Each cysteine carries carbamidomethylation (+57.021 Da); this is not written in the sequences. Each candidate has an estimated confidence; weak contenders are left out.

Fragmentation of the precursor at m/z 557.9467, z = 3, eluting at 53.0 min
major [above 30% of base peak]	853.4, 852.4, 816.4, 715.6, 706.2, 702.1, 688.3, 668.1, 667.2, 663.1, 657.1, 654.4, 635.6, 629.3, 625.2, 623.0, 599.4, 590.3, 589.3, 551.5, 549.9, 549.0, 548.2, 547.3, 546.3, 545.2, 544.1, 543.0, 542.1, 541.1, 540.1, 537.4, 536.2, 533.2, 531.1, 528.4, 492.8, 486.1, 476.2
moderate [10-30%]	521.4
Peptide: AAGEVMEPANLLAEEK
Certainty: highly likely, 90%
Modified residues: none
Intensity explained: 21%
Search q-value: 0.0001
From protein: V-type proton ATPase subunit D (Atp6v1d, P57746)
Residues: 225-240
Observed mass: 1670.818 Da
Residues the ladder does not order: A1-V5, M6-E7, P8-A9, N10-L11, A13-K16
Assignments: 476.2 is y4, 589.3 is y5, 816.4 is y7, 492.8 is y9++, 623.0 is y11++, 688.3 is b7, 590.3 is y5 iso1

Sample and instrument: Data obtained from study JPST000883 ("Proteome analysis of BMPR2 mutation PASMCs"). Derived from Mus musculus. The sample: material: pulmonary artery smooth muscle cells; genotype: BMPR2 mutant, PERK conditional knockout; treatment: hypoxia. Proteolytic enzyme: trypsin. Instrument for these spectra: Orbitrap Fusion ETD. Fragment masses are of low resolution, good to about 0.5 m/z.